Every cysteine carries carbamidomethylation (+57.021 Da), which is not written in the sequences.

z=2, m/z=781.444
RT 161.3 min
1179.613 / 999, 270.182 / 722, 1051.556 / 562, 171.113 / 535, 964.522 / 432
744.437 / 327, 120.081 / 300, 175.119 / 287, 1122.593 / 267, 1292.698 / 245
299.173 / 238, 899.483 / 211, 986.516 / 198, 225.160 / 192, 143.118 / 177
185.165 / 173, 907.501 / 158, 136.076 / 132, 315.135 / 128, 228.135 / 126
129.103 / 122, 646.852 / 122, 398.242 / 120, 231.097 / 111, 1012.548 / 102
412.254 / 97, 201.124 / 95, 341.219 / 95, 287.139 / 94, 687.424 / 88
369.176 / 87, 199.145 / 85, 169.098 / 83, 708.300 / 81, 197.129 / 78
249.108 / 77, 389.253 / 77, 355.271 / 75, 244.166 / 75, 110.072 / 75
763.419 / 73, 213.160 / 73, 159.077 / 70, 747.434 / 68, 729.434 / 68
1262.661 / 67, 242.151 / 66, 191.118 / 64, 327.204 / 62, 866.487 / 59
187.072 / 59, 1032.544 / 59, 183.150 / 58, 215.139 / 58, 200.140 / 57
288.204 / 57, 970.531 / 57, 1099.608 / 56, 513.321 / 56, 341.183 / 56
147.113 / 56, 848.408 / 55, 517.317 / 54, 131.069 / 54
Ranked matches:
1. VAVIGASGYGGLQTLR [95%]
2. VAVIGASGYGGLQTIR [5%]
I/L variants: identical fragment masses.
Modifications: none
Chemical formula: C69H116N20O21
Calculated mass: 1560.8624 Da
Share of listed intensity explained: 63%
Backbone bonds with an ion: 11 of 15
Precursor neutral mass: 1560.873 Da
Order not fixed by the main ion series: V1-A2, G10-Q13
Peak annotations, assuming the first:
* 175.119 = y1 +R
* 288.204 = y2 +L
* 389.253 = y3 +T
* 744.437 = y7
* 907.501 = y8 +Y
* 964.522 = y9 +G
* 1051.556 = y10 +S
* 1122.593 = y11 +A
* 1179.613 = y12 +G
* 1292.698 = y13 +I
* 646.852 = y13^2
* 171.113 = b2 +VA
* 270.182 = b3 +V
* 143.118 = a2
* 159.077 = int. AS
* 185.165 = int. VI-CO
* 197.129 = int. TL-H2O
* 213.160 = int. VI
* 215.139 = int. TL
* 228.135 = int. GGL
* 242.151 = int. LQ
* 299.173 = int. GLQ
* 341.219 = int. AVIG
* 136.076 = Imm-Y

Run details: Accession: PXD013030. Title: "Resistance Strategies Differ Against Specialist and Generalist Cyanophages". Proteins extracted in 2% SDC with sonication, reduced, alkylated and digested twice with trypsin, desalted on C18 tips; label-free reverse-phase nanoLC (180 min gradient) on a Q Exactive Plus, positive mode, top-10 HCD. Recorded for this sample: organism: Synechococcus; treatment: cyanophage infection. Proteins were proteolysed with trypsin. Fragmentation | HCD.